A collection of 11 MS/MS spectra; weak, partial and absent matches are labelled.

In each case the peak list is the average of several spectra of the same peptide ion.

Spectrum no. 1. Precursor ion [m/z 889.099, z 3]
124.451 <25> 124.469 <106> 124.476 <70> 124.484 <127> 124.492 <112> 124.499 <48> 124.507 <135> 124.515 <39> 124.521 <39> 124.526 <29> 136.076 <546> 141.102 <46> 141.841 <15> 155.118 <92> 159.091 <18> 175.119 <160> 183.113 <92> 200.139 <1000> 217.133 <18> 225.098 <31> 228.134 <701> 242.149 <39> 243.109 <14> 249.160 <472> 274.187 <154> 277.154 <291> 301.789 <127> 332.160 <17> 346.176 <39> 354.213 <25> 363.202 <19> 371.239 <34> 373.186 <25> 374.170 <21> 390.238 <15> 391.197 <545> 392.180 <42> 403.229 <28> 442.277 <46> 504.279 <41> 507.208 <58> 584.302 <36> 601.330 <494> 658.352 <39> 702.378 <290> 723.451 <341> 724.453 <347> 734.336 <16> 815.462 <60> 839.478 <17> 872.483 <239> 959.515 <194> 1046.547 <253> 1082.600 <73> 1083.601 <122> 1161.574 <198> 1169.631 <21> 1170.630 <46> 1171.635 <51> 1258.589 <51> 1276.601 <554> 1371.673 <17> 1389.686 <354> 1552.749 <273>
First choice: IYIQNVDHC[Carbamidomethyl]N[Deamidated]THSPFDPAIAPVR
Estimated probability: 0.65
Lower-ranked matches: IYIQN[Deamidated]VDHC[Carbamidomethyl]NTHSPFDPAIAPVR (0.30)
These differ only in where the modification sits.
Taxon: Escherichia coli
Peaks accounted for (first sequence): [(175.12, "y1"), (274.19, "y2"), (371.24, "y3"), (442.28, "y4"), (723.45, "y7"), (1082.60, "y10"), (1169.63, "y11"), (1276.60, "y22^2+"), (277.15, "b2"), (390.24, "b3"), (354.21, "y3-NH3"), (249.16, "a2"), (332.16, "internal-SPF"), (136.08, "Imm-Y")]

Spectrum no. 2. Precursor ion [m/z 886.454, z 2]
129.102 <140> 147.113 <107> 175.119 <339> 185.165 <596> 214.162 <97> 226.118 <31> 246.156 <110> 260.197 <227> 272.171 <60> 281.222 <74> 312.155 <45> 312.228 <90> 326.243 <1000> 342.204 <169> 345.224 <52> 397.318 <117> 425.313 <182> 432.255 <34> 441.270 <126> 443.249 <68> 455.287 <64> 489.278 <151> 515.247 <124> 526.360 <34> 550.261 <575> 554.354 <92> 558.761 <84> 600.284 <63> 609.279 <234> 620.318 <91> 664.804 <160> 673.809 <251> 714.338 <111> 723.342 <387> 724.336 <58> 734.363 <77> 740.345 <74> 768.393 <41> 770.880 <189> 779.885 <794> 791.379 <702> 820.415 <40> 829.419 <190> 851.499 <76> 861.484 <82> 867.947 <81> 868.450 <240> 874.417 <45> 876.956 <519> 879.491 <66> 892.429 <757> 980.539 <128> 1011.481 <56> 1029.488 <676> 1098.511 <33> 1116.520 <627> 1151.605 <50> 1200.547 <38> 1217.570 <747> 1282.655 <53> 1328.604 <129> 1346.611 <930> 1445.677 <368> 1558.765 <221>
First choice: IVLVETSHTGN[Deamidated]MGSVAR
Estimated probability: 0.99
Lower-ranked matches: -
Molecular formula: C74H126N22O26S
Taxon: Escherichia coli
Order not shown by the fragments: I1-L3, T6-H8, G10-N11
Peaks accounted for: [(175.12, "y1"), (246.16, "y2"), (345.22, "y3"), (432.26, "y4"), (489.28, "y5"), (620.32, "y6"), (326.24, "b3"), (425.31, "b4"), (554.35, "b5"), (879.49, "b8"), (980.54, "b9"), (714.34, "b14^2+"), (1200.55, "y12-H2O"), (861.48, "b8-H2O"), (185.17, "a2"), (397.32, "a4"), (526.36, "a5"), (851.50, "a8"), (312.23, "internal-VLV"), (342.20, "internal-LVE"), (441.27, "internal-VLVE"), (443.25, "internal-LVET")]

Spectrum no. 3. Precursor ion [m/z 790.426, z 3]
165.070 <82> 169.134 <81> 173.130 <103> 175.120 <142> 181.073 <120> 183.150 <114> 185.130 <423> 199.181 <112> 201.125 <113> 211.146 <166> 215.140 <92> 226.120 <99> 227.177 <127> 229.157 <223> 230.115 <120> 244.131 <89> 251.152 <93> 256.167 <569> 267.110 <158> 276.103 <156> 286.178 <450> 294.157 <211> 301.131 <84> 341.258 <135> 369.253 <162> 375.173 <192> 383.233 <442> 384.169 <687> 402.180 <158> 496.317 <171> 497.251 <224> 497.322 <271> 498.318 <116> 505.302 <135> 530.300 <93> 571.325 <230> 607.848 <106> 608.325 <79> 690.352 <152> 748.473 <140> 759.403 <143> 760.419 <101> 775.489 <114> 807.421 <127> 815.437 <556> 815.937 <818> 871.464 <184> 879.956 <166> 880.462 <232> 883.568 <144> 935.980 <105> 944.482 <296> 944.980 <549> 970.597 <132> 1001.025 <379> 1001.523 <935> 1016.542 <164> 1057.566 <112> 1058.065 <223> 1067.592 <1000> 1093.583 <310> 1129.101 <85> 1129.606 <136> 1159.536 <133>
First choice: IAAILEEPPRMGNSDLGVAFLR
Estimated probability: 0.90
Lower-ranked matches: -
Molecular formula: C105H173N29O31S
Order not shown by the fragments: I1-A2, P8-D15, L16-L21
Peaks accounted for: [(175.12, "y1"), (775.49, "y7"), (815.44, "y15^2+"), (879.96, "y16^2+"), (944.48, "y17^2+"), (1001.03, "y18^2+"), (1057.57, "y19^2+"), (185.13, "b2"), (256.17, "b3"), (369.25, "b4"), (341.26, "a4"), (815.94, "y15^2+ M+1"), (880.46, "y16^2+ M+1"), (944.98, "y17^2+ M+1"), (1058.07, "y19^2+ M+1")]

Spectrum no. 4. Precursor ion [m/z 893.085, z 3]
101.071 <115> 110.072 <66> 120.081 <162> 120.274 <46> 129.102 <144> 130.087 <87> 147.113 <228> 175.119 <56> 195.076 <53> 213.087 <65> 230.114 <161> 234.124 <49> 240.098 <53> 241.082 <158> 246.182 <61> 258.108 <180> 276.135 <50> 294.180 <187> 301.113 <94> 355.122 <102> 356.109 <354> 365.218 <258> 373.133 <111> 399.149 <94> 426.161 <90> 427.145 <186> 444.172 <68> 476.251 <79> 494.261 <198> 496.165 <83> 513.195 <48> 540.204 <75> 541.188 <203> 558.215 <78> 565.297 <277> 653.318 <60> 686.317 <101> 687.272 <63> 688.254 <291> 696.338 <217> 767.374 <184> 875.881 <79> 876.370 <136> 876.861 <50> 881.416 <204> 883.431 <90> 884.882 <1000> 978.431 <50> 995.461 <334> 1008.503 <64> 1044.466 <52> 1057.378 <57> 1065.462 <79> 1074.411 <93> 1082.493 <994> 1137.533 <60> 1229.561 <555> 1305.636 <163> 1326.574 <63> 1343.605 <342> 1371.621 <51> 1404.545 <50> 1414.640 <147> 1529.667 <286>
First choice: ISFQIHTYEHDPAETN[Deamidated]FGDEVVK
Estimated probability: 0.40
Lower-ranked matches: ISFQ[Deamidated]IHTYEHDPAETNFGDEVVK (0.20)
These differ only in where the modification sits.
Peaks accounted for (first sequence): [(147.11, "y1"), (246.18, "y2"), (476.25, "b4"), (1371.62, "b11"), (686.32, "b11^2+"), (129.10, "y1-H2O"), (130.09, "y1-NH3"), (101.07, "Imm-Q"), (110.07, "Imm-H"), (120.08, "Imm-F")]

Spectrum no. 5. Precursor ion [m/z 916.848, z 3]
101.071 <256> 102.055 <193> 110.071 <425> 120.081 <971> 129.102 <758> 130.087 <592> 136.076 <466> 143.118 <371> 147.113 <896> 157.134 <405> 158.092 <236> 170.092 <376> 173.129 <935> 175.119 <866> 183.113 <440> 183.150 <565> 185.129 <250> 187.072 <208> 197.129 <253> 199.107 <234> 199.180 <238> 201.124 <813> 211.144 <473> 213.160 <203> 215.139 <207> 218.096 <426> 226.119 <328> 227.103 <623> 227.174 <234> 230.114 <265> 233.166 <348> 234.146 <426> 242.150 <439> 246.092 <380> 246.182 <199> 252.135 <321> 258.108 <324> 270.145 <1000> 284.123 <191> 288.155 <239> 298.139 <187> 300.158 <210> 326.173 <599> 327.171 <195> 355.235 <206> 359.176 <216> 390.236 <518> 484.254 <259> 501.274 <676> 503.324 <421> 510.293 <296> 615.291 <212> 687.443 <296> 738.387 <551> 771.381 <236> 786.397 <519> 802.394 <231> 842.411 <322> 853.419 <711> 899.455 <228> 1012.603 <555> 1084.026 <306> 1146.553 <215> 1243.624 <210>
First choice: ISSIGGLGTTHFAPIVNAPEVAILGVSK
Estimated probability: 0.90
Lower-ranked matches: -
Molecular formula: C125H206N32O37
Taxon: Escherichia coli
Order not shown by the fragments: I1-S2, I4-A18, P19-V21, A22-I23, G25-V26
Peaks accounted for: [(147.11, "y1"), (234.15, "y2"), (390.24, "y4"), (503.32, "y5"), (687.44, "y7"), (1012.60, "y10"), (201.12, "b2"), (288.16, "b3"), (129.10, "y1-H2O"), (130.09, "y1-NH3"), (183.11, "b2-H2O"), (270.15, "b3-H2O"), (173.13, "a2"), (298.14, "internal-APE"), (300.16, "internal-EVA"), (326.17, "internal-PEV"), (355.24, "internal-AILG"), (510.29, "internal-PEVAI"), (102.06, "Imm-E"), (110.07, "Imm-H"), (120.08, "Imm-F"), (327.17, "internal-PEV M+1")]

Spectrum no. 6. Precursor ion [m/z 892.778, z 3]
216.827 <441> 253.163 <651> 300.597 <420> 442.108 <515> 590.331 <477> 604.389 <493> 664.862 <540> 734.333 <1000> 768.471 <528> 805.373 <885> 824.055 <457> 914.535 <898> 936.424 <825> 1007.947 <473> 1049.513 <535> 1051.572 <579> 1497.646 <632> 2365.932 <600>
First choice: IRELAAIFHQN[Deamidated]TTMLMAGWGMQR
Estimated probability: 0.90
Lower-ranked matches: -
Molecular formula: C117H186N34O32S3
Taxon: Escherichia coli
Order not shown by the fragments: I1-F8, H9-Q10, N11-M14, G18-R23
Peaks accounted for: [(734.33, "y6"), (805.37, "y7"), (936.42, "y8"), (1049.51, "y9"), (1497.65, "y13"), (914.54, "b8"), (590.33, "b10^2+"), (253.16, "b2-NH3")]

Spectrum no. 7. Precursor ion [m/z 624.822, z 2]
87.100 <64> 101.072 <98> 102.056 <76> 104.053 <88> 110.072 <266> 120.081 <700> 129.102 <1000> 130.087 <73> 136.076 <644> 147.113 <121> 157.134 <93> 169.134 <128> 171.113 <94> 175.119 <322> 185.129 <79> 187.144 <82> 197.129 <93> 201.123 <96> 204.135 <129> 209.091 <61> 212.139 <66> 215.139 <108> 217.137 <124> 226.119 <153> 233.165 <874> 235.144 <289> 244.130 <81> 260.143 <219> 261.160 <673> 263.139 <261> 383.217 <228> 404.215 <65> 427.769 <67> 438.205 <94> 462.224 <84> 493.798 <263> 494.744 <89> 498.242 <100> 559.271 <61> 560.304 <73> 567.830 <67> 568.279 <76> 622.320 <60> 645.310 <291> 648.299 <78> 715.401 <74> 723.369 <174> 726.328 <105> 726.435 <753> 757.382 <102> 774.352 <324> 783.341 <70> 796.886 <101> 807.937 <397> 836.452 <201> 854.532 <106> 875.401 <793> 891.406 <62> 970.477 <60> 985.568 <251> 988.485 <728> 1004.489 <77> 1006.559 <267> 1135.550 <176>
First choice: IFLTEFDAHR
Estimated probability: 0.99
Lower-ranked matches: -
Molecular formula: C58H85N15O16
Order not shown by the fragments: A8-H9
Peaks accounted for: [(175.12, "y1"), (383.22, "y3"), (498.24, "y4"), (645.31, "y5"), (774.35, "y6"), (875.40, "y7"), (438.21, "y7^2+"), (988.49, "y8"), (494.74, "y8^2+"), (1135.55, "y9"), (568.28, "y9^2+"), (261.16, "b2"), (970.48, "y8-H2O"), (559.27, "y9-H2O^2+"), (233.17, "a2"), (187.14, "internal-LT-CO"), (197.13, "internal-LT-H2O"), (215.14, "internal-LT"), (102.06, "Imm-E"), (110.07, "Imm-H"), (120.08, "Imm-F")]

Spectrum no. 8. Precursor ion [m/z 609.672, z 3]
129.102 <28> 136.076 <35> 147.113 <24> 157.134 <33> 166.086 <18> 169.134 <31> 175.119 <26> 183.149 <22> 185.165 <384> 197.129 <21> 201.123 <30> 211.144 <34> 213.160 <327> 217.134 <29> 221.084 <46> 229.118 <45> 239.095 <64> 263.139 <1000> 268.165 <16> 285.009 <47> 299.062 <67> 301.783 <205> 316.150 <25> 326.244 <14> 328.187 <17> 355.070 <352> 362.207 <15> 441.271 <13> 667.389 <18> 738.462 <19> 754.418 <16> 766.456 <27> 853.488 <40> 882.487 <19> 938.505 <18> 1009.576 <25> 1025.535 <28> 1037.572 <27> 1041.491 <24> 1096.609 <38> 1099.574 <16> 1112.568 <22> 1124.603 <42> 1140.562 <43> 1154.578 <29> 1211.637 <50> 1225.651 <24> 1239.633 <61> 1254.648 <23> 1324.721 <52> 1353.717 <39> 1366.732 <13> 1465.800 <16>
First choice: IVIDSGVDSGRPIGVVPF
Estimated probability: 0.90
Lower-ranked matches: -
Molecular formula: C83H135N21O25
Taxon: Escherichia coli
Order not shown by the fragments: I1-V2, S5-R11, P12-G14
Peaks accounted for: [(166.09, "y1"), (263.14, "y2"), (362.21, "y3"), (213.16, "b2"), (326.24, "b3"), (441.27, "b4"), (1099.57, "b11"), (1366.73, "b14"), (1465.80, "b15"), (1225.65, "y12-NH3"), (185.17, "a2"), (169.13, "internal-VP-CO"), (183.15, "internal-PI-CO"), (197.13, "internal-VP"), (201.12, "internal-ID-CO"), (211.14, "internal-PI"), (229.12, "internal-ID"), (268.17, "internal-PIG"), (316.15, "internal-IDS"), (328.19, "internal-VID")]

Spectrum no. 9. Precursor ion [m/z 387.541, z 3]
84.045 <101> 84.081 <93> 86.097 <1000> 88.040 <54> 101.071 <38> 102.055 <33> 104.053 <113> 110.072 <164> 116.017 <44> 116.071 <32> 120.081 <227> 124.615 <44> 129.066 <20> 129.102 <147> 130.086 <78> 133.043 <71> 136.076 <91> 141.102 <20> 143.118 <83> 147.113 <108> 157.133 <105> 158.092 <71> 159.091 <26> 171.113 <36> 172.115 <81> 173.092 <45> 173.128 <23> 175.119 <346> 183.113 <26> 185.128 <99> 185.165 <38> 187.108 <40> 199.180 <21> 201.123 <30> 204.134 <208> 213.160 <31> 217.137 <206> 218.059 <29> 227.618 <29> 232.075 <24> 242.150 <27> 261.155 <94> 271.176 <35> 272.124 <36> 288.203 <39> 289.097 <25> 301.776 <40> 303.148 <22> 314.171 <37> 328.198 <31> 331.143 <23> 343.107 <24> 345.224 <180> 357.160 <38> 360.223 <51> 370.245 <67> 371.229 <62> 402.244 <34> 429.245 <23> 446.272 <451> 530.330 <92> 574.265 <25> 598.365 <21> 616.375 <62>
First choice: IAEAC[Carbamidomethyl]GITGIR
Estimated probability: 0.99
Lower-ranked matches: -
Molecular formula: C48H85N15O16S
Taxon: Escherichia coli
Order not shown by the fragments: I1-A2, A4-C5, G6-I7
Peaks accounted for: [(175.12, "y1"), (288.20, "y2"), (345.22, "y3"), (446.27, "y4"), (616.38, "y6"), (185.13, "b2"), (314.17, "b3"), (158.09, "y1-NH3"), (271.18, "y2-NH3"), (328.20, "y3-NH3"), (429.25, "y4-NH3"), (598.37, "y6-H2O"), (157.13, "a2"), (143.12, "internal-GI-CO"), (171.11, "internal-GI"), (218.06, "internal-C[Carbamidomethyl]G"), (232.08, "internal-AC[Carbamidomethyl]"), (272.12, "internal-AEA"), (289.10, "internal-AC[Carbamidomethyl]G"), (331.14, "internal-C[Carbamidomethyl]GI"), (84.05, "Imm-E-H2O"), (86.10, "Imm-L/I"), (102.06, "Imm-E"), (133.04, "Imm-C(cam)")]

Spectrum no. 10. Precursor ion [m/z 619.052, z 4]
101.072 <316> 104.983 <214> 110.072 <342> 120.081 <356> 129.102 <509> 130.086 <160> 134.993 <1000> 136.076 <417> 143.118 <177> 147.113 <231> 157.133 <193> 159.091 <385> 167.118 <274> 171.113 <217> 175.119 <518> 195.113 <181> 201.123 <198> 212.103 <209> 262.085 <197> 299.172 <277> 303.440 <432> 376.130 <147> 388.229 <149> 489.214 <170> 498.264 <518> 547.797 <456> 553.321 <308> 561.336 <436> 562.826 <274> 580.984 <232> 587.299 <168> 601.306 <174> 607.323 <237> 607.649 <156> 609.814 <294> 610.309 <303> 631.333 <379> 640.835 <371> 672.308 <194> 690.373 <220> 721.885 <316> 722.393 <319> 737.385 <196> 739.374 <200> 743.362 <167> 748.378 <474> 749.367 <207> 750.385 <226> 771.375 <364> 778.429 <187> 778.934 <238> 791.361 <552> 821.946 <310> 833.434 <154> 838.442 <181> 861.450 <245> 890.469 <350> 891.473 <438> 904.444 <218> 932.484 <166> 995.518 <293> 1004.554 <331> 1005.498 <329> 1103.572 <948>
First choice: IGQLM[Oxidation]GTSQGGM[Oxidation]WVGTFHGLAHR
Estimated probability: 0.90
Lower-ranked matches: -
Molecular formula: C107H165N33O31S2
Taxon: Escherichia coli
Order not shown by the fragments: I1-G2, L4-Q9, G10-M12, G15-F17, G19-H22
Peaks accounted for: [(175.12, "y1"), (553.32, "y5"), (690.37, "y6"), (995.52, "y9"), (498.26, "y9^2+"), (547.80, "y10^2+"), (640.84, "y11^2+"), (771.38, "y14^2+"), (171.11, "b2"), (299.17, "b3"), (739.37, "y14-CH4SO^2+"), (143.12, "a2"), (262.09, "internal-GGM[Oxidation]"), (101.07, "Imm-Q"), (110.07, "Imm-H"), (120.08, "Imm-F"), (159.09, "Imm-W")]

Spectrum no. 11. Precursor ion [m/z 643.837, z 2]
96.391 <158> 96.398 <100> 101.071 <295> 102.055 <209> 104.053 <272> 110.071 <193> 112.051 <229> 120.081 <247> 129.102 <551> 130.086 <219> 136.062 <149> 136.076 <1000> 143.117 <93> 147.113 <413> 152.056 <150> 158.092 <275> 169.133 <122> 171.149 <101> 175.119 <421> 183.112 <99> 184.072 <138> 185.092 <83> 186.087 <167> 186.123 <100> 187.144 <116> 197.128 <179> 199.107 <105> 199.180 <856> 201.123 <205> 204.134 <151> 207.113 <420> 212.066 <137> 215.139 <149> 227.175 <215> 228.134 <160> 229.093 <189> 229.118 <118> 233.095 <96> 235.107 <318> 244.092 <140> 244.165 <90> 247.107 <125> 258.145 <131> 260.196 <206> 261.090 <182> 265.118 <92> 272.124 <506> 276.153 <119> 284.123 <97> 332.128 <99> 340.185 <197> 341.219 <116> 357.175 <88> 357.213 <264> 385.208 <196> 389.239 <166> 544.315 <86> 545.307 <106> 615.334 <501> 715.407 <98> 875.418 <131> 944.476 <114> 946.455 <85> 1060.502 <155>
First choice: IINAMEPEIEK
Estimated probability: 0.99
Lower-ranked matches: -
Molecular formula: C56H95N13O19S
Order not shown by the fragments: M5-E6, P7-E8
Peaks accounted for: [(147.11, "y1"), (276.15, "y2"), (389.24, "y3"), (615.33, "y5"), (875.42, "y7"), (946.46, "y8"), (1060.50, "y9"), (227.18, "b2"), (341.22, "b3"), (129.10, "y1-H2O"), (130.09, "y1-NH3"), (258.15, "y2-H2O"), (199.18, "a2"), (332.13, "internal-AME"), (340.19, "internal-PEI"), (102.06, "Imm-E"), (104.05, "Imm-M")]

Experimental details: The specimen is from Escherichia coli. For these spectra the fragmentation method was HCD.